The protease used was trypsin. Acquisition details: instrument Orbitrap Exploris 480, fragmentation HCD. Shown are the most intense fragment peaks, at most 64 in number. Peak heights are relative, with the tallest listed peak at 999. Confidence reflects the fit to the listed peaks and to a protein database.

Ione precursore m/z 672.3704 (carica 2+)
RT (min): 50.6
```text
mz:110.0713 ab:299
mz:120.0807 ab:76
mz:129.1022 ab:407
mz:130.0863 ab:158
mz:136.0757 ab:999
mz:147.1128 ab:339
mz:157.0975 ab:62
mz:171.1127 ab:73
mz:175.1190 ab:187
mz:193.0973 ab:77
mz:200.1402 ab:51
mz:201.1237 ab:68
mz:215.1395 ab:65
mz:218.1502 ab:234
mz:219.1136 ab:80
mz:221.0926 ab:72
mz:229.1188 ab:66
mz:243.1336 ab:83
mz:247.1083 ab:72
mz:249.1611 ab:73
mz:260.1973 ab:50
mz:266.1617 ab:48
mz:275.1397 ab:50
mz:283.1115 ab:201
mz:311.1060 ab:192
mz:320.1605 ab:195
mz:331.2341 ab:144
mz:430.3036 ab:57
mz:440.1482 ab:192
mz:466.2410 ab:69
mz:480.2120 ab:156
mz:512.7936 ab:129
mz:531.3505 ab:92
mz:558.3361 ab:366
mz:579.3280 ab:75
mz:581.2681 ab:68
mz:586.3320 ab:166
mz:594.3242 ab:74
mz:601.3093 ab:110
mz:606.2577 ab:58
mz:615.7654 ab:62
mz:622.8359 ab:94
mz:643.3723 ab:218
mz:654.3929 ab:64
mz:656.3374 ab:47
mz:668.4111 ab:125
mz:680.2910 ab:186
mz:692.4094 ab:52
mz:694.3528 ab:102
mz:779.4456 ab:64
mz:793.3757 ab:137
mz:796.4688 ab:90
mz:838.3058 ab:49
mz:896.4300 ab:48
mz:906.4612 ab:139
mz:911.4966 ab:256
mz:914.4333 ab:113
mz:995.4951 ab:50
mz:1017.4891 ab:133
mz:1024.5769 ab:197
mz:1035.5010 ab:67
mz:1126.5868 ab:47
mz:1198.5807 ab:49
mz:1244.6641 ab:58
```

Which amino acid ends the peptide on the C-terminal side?
Lysine (K).

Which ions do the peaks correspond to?
147.11  y1
218.15  y2
331.23  y3
430.30  y4
531.35  y5
668.41  y6
796.47  y7
911.50  y8
1024.58  y9
512.79  y9 2+
594.32  y10 2+
1244.66  y11
622.84  y11 2+
157.10  b2
320.16  b3
914.43  b8
1126.59  b10
130.09  y1-NH3
200.14  y2-H2O
201.12  y2-NH3
779.45  y7-NH3
896.43  b8-H2O
995.50  b9-H2O
129.10  a2
193.10  internal-GY-CO
221.09  internal-GY
229.12  internal-LD
466.24  internal-QHTV
110.07  H immonium
136.08  Y immonium

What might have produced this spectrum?
VGYLDQHTVLAK
Confidence in the match: 0.99

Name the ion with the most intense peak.
m/z 136.0757 is Y immonium: the immonium ion of tyrosine.